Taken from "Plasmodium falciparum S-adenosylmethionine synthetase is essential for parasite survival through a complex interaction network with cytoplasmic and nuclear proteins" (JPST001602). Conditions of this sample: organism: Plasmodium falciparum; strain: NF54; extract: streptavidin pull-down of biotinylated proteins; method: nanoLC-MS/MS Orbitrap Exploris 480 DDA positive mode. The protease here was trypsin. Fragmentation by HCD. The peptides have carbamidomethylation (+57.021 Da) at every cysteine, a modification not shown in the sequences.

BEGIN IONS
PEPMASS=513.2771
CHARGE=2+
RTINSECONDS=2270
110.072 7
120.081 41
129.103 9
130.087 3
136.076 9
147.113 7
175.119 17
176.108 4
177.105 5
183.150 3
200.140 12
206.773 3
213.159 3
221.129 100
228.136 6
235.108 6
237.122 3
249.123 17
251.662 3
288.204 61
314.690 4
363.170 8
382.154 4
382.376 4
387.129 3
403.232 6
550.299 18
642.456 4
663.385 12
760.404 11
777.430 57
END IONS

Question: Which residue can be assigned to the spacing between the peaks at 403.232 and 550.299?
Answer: The step is 147.067; phenylalanine (F) has residue mass 147.068 and matches it.

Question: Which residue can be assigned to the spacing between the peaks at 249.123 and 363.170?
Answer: Gap: 114.047 | Match: asparagine (N) | Residue mass: 114.043

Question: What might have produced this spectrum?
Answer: TFNIFDIR - 99%

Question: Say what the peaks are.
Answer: y1 at 175.119, y2 at 288.204, y3 at 403.232, y4 at 550.299, y5 at 663.385, y6 at 777.430, b2 at 249.123, b3 at 363.170, y6-NH3 at 760.404, a2 at 221.129, int(NI-CO) at 200.140, int(NI) at 228.136, imm. F at 120.081

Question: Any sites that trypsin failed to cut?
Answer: No site was missed.

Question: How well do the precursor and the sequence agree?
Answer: The deviation from the calculated m/z of 513.2744 is +5.3 ppm.